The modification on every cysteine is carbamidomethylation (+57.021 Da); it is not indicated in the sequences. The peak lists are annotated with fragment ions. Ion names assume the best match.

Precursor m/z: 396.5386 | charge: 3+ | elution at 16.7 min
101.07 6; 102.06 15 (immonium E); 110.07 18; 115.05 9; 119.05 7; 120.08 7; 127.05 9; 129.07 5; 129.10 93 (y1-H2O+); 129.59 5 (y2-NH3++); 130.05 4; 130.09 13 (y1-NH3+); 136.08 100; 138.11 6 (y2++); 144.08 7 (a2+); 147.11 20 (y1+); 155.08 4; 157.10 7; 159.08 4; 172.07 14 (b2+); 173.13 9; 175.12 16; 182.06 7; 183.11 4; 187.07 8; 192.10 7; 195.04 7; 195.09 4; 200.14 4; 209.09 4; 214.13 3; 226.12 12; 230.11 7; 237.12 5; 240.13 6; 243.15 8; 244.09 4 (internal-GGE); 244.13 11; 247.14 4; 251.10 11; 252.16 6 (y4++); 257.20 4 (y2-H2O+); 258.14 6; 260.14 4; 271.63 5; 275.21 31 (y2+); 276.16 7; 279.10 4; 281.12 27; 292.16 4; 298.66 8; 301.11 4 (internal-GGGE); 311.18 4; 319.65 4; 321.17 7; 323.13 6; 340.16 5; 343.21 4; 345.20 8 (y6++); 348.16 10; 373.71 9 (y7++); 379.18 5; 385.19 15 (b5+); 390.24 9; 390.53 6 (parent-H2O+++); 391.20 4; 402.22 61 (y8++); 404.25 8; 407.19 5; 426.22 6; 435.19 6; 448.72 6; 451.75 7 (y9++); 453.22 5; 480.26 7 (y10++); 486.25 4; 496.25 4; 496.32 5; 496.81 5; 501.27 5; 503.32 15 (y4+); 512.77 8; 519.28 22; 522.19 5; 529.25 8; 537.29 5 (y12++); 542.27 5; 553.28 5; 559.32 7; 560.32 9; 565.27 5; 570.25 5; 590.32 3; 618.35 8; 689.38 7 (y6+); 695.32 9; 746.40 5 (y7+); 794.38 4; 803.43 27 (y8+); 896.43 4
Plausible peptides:
  NGGGVGGGELDKK (99%)
Molecular formula: C48H82N16O19; Calculated monoisotopic mass: 1186.5942 Da; Precursor error: -0.2 ppm; Matched intensity: 39%; Backbone bonds with an ion: 10 of 12; Protein match: Zinc finger protein 703 (ZNF703, Q9H7S9); Residues: 233-245; Precursor neutral mass: 1186.594 Da; Stretches of unproven order: G8-E9, L10-D11

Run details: Material from Homo sapiens was analysed. Experimental condition: strain: HEK293T; medium: DMEM with 10% fetal calf serum and 2 mM glutamine; method: Q Exactive, HCD, label-free. Digested with trypsin. Fragmentation = HCD.